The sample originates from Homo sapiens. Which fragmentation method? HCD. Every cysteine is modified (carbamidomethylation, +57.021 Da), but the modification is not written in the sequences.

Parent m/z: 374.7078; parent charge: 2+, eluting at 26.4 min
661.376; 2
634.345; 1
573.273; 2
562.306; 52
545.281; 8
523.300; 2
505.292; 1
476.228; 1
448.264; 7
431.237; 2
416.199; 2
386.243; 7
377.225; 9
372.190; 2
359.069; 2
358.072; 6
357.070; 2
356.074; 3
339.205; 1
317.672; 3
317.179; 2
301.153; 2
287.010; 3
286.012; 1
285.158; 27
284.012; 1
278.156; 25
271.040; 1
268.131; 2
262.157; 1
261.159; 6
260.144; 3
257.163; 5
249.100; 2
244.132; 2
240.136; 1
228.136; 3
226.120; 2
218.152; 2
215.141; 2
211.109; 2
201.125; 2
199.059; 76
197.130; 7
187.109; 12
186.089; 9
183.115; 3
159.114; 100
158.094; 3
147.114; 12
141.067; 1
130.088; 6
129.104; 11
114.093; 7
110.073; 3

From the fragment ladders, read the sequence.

The precursor sits at m/z 374.7078 with charge 2+, so the neutral mass is 747.401 Da.

From a start of water plus a proton (19.018), the y ions read from the C-terminal end:
y1 147.114: +128.096 = K
y2 278.156: +131.042 = M
y3 377.225: +99.069 = V
y4 448.264: +71.039 = A
y5 562.306: +114.042 = N
y6 661.376: +99.070 = V
What is left from the last y ion to MH+: 87.03 = S

b ladder, starting at 1.007 for a proton, read from the N-terminus:
b2 187.109: +186.102 = a mass that would fit S + V
b3 301.153: +114.044 = N
b4 372.190: +71.037 = A
MH+ minus water minus the last b ion: 358.21 = a gap of unknown composition

SVNAVMK is the matched peptide, and its calculated mass is 747.395 Da.

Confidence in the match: near certain, 99%
Peaks accounted for: 129.10 y1-H2O+ | 130.09 y1-NH3+ | 147.11 y1+ | 158.09 internal NA-CO | 159.11 a2+ | 186.09 internal NA | 187.11 b2+ | 260.14 y2-H2O+ | 278.16 y2+ | 285.16 internal VNA | 301.15 b3+ | 372.19 b4+ | 377.23 y3+ | 416.20 internal NAVM | 431.24 y4-NH3+ | 448.26 y4+ | 545.28 y5-NH3+ | 562.31 y5+ | 661.38 y6+